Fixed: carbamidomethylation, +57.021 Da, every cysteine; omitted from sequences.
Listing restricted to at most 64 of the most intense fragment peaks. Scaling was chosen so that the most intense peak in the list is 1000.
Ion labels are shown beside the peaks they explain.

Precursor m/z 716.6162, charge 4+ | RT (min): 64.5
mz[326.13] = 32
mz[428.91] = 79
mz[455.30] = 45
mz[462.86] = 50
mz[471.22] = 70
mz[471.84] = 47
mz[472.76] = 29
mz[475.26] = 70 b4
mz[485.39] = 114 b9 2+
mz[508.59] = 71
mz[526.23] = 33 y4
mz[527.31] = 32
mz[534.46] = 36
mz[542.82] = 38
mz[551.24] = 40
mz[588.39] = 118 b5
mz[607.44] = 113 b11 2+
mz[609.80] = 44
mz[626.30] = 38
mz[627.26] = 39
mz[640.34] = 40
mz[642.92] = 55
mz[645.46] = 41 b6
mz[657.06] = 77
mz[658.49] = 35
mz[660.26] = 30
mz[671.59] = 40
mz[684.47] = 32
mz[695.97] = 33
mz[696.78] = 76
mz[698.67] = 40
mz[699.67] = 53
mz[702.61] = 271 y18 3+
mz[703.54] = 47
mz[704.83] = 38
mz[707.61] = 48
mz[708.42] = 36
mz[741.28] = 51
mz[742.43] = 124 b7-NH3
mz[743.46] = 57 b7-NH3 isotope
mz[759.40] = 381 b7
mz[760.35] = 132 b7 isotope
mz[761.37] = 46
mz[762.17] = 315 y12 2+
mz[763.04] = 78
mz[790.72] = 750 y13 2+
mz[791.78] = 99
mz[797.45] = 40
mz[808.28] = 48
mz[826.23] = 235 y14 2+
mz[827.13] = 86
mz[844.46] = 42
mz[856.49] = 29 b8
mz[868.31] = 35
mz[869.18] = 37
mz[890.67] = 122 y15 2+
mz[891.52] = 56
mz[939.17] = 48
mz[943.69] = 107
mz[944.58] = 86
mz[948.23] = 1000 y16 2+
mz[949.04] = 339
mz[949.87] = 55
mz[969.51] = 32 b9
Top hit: IM(ox)DVLGNPIDEAGPIGEEERWTIHR
Posterior probability: 0.99
Modified residues: oxidation on M2; Calculated mass: 2862.3970 Da; Mass error: +13.5 ppm; Bonds covered: 11 of 24

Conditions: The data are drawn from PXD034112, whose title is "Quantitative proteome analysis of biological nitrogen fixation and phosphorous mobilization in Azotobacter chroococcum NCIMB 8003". Cells washed in phosphate buffer, sonicated, proteins precipitated with 2D Clean-Up kit, resuspended in urea buffer; label-free LC-MS/MS on Orbitrap Fusion. The sample: organism: Azotobacter chroococcum; strain: NCIMB 8003; material: cells. Proteins were digested with trypsin. Which instrument and fragmentation? Orbitrap Fusion and CID. MS2 resolution: low (0.5 m/z tolerance).